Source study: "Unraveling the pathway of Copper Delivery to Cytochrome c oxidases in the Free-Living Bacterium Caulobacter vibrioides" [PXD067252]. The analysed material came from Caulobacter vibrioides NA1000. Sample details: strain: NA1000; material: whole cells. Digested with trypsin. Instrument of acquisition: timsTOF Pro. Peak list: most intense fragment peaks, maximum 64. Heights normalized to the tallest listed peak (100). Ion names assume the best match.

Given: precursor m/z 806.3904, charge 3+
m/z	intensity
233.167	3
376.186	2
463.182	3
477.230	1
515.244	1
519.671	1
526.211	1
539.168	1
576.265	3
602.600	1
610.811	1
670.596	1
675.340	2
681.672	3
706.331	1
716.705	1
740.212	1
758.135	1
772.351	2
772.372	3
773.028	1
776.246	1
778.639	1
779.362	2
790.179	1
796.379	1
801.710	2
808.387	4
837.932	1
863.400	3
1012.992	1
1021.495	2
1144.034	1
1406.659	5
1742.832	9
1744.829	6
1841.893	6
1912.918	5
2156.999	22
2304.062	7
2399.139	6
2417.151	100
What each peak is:
779.362: y7
610.811: y11²⁺
1406.659: y13 +GE
772.372: y14²⁺ +H
1742.832: y16 +QA
1841.893: y17 +V
1912.918: y18 +A
1021.495: y19²⁺ +E
2156.999: y20 +D
2304.062: y21 +F
376.186: b3 +IFD
576.265: b5 +EA
675.340: b6 +V
863.400: y16-NH3²⁺
1012.992: y19-NH3²⁺
1144.034: y21-NH3²⁺
233.167: a2
2417.151: precursor
463.182: int FDEA
Interpretation: IFDEAVQAHGEGRLDEAEAGFR
Posterior probability: 0.90
Other possibilities: none found
PTMs: none
Theoretical neutral mass: 2416.1408 Da
Matched intensity: 81%
Cleavages seen: 10 of 21
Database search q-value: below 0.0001
Organism: Caulobacter vibrioides